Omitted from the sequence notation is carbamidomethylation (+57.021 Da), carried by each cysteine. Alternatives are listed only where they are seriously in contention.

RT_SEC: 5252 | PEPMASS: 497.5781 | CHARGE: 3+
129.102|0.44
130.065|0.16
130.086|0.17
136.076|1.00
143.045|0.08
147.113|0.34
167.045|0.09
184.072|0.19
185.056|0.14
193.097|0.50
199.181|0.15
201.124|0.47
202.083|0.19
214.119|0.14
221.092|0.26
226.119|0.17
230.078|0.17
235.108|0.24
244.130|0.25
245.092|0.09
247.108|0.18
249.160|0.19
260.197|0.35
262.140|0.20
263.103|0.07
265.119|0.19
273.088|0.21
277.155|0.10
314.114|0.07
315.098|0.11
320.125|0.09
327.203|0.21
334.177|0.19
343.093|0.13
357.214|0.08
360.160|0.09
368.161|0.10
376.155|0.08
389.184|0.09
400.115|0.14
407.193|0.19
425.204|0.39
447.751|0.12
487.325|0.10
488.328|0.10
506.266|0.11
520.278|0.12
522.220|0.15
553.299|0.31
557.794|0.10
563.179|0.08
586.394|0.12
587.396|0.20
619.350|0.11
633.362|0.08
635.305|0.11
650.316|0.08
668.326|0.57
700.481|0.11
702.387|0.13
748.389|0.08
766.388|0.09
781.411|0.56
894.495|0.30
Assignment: NDFGYLIDKYDK
Estimated probability: 0.50
Also possible: NDFGYIIDKYDK (prob. 0.50)
Observed mass: 1489.712 Da
What each peak is (first sequence): 129.102 y1-H2O | 130.086 y1-NH3 | 136.076 imm. Y | 147.113 y1 | 193.097 internal-GY-CO | 202.083 a2 | 221.092 internal-GY | 230.078 b2 | 235.108 internal-DF-CO | 244.130 y2-H2O | 262.140 y2 | 263.103 internal-DF | 277.155 y4++ | 320.125 internal-DFG | 334.177 internal-GYL | 357.214 internal-IDK | 368.161 internal-FGY | 407.193 y3-H2O | 425.204 y3 | 447.751 y7++ | 520.278 y8-H2O++ | 522.220 internal-DKYD | 553.299 y4 | 557.794 y9++ | 650.316 y5-H2O | 668.326 y5 | 781.411 y6 | 894.495 y7

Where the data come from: This one is from Fusobacterium nucleatum subsp. nucleatum ATCC 23726. Sample details: strain: ATCC 23726; material: cells; genome: NZ_CP028109.1. The proteins underwent trypsin digestion. Instrument and fragmentation method: Orbitrap Fusion, HCD.